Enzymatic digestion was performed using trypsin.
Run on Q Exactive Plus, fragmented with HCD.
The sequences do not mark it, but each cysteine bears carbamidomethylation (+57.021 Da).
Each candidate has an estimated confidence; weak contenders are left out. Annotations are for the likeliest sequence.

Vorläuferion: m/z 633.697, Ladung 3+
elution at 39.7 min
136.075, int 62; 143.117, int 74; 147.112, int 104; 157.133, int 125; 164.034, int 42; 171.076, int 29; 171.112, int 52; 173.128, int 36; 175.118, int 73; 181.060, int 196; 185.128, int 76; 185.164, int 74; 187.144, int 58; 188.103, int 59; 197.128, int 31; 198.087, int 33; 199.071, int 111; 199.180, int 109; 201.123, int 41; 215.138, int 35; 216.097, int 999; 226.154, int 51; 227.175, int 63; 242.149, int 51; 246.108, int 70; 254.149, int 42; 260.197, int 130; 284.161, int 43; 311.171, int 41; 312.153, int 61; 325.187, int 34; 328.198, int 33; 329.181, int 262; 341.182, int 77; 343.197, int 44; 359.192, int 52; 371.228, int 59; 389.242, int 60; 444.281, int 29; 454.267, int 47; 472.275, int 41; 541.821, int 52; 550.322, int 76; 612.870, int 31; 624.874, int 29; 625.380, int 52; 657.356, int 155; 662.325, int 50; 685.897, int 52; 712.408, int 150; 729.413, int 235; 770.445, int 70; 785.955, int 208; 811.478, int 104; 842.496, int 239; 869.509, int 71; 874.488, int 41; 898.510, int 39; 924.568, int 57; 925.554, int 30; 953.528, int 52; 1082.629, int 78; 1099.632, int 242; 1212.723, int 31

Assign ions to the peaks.
147.112: y(1)
173.128: int. LS-CO
187.144: int. TL-CO
188.103: a(2)
197.128: int. TL-H2O
198.087: b(2)-H2O
199.071: b(2)-NH3
199.180: int. LL-CO
201.123: int. LS
215.138: int. TL
216.097: b(2)
226.154: int. PK
227.175: int. LL
242.149: int. QL
246.108: int. SGT
260.197: y(2)
311.171: b(3)-H2O
312.153: b(3)-NH3
329.181: b(3)
341.182: int. PKD
359.192: int. LSGT
371.228: y(3)-H2O
389.242: y(3)
454.267: int. LPKD
550.322: y(9)++
685.897: y(12)++
729.413: y(13)++
785.955: y(14)++
842.496: y(15)++
874.488: y(7)
1099.632: y(9)
1212.723: y(10)

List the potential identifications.
SQLLSGTLPKDELKELK
Match confidence: near certain

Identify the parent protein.
Dedicator of cytokinesis protein 2 (DOCK2, Q92608), residues 129 to 145.

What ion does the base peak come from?
The peak at m/z 216.097 is the ion b(2), which here means the first 2 residues (SQ), charge 1+.